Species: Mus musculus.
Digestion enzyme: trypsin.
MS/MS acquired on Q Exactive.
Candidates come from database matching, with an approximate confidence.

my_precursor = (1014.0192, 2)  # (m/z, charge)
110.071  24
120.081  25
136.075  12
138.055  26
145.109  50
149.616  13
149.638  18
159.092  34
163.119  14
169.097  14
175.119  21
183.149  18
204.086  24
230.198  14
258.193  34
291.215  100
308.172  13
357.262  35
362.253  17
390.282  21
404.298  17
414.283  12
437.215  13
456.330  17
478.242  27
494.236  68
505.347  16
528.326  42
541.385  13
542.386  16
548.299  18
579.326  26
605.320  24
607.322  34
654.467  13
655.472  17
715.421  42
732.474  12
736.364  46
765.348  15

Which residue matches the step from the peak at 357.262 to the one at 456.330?
Gap of 99.068 observed, consistent with residue mass 99.068 for valine (V).

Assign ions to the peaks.
291.215 y1
548.299 y3
605.320 y4
765.348 y5
258.193 b1
357.262 b2
456.330 b3
230.198 a1
120.081 imm F
159.092 imm W
145.109 whole tag

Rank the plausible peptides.
(+144.10)-LVVVDFSATWC(+57.02)GPC(+57.02)K(+144.10) 0.99

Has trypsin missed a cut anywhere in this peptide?
The peptide contains none.